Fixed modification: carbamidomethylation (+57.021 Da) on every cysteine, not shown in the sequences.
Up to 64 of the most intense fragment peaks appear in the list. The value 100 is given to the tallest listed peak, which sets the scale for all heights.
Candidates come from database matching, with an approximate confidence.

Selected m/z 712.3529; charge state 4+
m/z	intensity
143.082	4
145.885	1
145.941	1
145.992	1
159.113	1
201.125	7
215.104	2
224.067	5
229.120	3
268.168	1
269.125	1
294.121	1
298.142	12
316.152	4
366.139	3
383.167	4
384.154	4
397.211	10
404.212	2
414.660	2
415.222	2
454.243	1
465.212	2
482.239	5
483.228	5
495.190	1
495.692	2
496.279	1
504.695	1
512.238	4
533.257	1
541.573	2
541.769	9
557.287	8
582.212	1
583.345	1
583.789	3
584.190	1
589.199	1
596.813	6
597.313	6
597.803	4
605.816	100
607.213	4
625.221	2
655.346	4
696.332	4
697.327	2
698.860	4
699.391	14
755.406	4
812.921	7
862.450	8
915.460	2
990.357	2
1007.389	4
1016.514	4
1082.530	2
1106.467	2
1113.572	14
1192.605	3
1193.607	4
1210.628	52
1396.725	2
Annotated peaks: no assignments
Candidate sequences: no peptide assigned
Measured neutral mass: 2845.382 Da

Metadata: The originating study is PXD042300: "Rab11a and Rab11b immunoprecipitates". The sample comes from Homo sapiens. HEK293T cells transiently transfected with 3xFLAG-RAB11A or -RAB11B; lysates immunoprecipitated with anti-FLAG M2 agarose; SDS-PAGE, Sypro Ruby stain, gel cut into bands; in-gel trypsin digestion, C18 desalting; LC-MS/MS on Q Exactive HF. Conditions of this sample: strain: HEK293T; material: cell lysate immunoprecipitate; genotype: transient overexpression of 3xFLAG-RAB11B; treatment: pull-down bait: FLAG-RAB11B; extract: anti-FLAG M2 immunoprecipitate, SDS-PAGE in-gel trypsin digest. Digestion protease: trypsin. Run on Q Exactive HF, fragmented with HCD.